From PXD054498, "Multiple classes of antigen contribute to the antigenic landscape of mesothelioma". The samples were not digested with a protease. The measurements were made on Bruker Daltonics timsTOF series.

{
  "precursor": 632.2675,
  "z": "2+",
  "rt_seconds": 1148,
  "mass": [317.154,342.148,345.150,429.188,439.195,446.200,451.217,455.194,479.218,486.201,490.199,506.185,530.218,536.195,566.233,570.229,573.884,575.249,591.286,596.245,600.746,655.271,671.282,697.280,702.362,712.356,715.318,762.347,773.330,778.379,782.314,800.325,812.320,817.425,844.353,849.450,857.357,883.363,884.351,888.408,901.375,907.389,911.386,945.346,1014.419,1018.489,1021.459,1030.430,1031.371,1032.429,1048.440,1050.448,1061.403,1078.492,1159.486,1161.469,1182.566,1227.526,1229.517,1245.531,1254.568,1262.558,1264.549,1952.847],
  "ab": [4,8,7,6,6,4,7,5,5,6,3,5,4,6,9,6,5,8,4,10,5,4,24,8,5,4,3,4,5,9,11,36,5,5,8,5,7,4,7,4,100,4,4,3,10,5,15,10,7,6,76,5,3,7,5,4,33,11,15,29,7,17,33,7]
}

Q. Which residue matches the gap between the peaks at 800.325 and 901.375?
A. Observed difference: 101.050. Matching residue: threonine (T). Residue mass: 101.048.

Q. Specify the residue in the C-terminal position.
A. Tryptophan, i.e. W.

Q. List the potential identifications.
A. NTFTETNNHW [high, 99%]

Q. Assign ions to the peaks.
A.
  342.15 y2
  345.15 b3-H2O
  446.20 b4-H2O
  530.22 b9 2+
  566.23 y9-H2O 2+
  570.23 y4
  575.25 y9 2+
  671.28 y5
  782.31 y6-H2O
  800.33 y6
  883.36 y7-H2O
  884.35 y7-NH3
  901.38 y7
  1030.43 y8-H2O
  1048.44 y8

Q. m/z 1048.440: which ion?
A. The peak at m/z 1048.440 is the ion y8, which here means the last 8 residues (FTETNNHW), charge 1+.

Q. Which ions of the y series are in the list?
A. y2, y4, y5, y6, y7, y8 and y9.